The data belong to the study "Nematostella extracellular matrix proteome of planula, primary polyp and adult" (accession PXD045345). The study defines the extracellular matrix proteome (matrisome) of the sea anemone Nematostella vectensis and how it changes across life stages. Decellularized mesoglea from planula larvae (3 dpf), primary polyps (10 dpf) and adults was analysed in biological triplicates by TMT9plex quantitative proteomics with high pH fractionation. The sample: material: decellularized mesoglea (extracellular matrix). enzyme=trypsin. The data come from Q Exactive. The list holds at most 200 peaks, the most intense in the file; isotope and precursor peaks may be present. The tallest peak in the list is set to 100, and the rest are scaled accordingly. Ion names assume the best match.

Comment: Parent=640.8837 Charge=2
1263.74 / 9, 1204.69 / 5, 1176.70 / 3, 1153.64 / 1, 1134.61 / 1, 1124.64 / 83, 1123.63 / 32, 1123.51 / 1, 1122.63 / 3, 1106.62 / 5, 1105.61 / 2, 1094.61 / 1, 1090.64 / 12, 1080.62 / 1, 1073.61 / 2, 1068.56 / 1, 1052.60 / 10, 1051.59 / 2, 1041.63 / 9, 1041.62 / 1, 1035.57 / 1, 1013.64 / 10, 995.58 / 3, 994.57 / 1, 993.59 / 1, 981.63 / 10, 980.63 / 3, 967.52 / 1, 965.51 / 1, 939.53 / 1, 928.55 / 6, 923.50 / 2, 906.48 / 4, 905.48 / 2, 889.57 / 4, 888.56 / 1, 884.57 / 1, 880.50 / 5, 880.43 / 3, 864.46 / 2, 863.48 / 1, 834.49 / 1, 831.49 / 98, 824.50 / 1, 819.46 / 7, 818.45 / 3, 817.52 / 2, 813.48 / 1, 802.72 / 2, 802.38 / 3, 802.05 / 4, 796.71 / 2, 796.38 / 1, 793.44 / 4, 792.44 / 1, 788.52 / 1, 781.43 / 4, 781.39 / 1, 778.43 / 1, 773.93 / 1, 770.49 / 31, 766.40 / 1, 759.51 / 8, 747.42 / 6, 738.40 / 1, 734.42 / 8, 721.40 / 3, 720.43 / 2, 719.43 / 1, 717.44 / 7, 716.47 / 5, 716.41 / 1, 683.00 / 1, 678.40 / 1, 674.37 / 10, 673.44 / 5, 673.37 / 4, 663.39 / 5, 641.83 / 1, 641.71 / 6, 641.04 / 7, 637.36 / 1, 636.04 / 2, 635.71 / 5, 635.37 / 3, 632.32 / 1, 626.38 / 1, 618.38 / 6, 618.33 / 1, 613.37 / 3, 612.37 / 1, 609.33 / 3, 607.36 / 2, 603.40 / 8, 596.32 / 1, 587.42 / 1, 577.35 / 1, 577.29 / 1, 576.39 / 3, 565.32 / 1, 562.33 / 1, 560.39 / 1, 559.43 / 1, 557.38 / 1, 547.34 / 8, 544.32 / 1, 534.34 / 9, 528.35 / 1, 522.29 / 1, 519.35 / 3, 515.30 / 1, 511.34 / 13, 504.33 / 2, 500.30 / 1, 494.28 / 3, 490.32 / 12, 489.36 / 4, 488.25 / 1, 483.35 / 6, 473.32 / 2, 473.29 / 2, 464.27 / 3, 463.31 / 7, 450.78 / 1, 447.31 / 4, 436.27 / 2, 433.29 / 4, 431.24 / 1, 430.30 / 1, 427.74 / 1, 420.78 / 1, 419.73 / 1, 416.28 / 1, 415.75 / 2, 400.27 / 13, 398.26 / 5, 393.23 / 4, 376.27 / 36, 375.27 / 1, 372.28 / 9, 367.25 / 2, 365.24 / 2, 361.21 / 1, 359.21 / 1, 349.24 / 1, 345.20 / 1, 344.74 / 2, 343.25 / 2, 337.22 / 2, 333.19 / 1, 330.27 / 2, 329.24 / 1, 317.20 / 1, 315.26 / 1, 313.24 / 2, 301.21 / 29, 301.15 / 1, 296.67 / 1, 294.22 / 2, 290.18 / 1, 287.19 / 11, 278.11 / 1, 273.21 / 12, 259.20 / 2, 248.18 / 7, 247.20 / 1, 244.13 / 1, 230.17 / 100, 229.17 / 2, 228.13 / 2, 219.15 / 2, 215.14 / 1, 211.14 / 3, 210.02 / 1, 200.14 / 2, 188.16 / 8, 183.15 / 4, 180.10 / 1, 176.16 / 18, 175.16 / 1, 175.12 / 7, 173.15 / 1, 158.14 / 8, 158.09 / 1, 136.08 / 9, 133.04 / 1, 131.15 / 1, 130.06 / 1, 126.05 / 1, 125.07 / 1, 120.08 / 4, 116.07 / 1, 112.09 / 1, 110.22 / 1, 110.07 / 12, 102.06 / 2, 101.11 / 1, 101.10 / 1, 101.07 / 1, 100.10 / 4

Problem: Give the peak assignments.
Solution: 102.06 imm E, 120.08 imm F, 131.15 reporter ion, 230.17 intact tag, 259.20 a1, 287.19 b1, 372.28 a2, 376.27 y1, 400.27 b2, 463.31 y2, 519.35 a3, 534.34 y3, 547.34 b3, 618.38 b4, 663.39 y4, 716.41 y5-H2O, 719.43 a5, 734.42 y5, 747.42 b5, 818.45 b6, 863.48 y6-H2O, 864.46 y6-NH3, 905.48 b7, 994.57 y7

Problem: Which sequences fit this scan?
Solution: (tmt)-GLFAEASK(tmt), probability 99%

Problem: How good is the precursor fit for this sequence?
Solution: The m/z should be 640.8844 in theory, so the error is -1.0 ppm.